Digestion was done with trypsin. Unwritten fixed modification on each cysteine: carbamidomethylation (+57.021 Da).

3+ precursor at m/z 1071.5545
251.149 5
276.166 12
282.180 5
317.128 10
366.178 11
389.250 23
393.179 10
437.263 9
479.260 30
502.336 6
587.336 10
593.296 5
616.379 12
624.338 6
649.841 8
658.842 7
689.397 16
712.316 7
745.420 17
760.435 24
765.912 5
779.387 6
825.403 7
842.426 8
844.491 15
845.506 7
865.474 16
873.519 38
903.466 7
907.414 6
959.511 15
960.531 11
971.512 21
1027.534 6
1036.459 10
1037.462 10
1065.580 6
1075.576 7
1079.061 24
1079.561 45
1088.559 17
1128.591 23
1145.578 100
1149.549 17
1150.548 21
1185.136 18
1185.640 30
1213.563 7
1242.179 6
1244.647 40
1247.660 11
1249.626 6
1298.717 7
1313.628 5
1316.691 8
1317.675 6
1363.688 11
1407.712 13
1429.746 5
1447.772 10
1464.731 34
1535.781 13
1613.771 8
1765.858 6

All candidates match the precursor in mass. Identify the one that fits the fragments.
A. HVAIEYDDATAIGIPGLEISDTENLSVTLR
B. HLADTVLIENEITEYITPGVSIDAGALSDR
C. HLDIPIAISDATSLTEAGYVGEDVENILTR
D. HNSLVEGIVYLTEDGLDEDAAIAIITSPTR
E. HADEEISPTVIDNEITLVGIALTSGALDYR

C
How many b and y ions match? 1 for A, 1 for B, 26 for C, 1 for D and 0 for E.

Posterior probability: 99%
Assigned peaks: 251.15 = b2 | 276.17 = y2 | 282.18 = int. PIA | 366.18 = b3 | 389.25 = y3 | 437.26 = b8++ | 479.26 = b4 | 502.34 = y4 | 616.38 = y5 | 624.34 = b12++ | 658.84 = b13-H2O++ | 689.40 = b6 | 745.42 = y6 | 760.44 = b7 | 765.91 = b15-H2O++ | 844.49 = y7 | 873.52 = b8 | 903.47 = b18++ | 959.51 = y8 | 1075.58 = b10 | 1088.56 = y9 | 1145.58 = y10 | 1244.65 = y11 | 1247.66 = b12 | 1316.69 = b13-H2O | 1407.71 = y12 | 1447.77 = b14 | 1464.73 = y13 | 1535.78 = y14 | 1765.86 = y16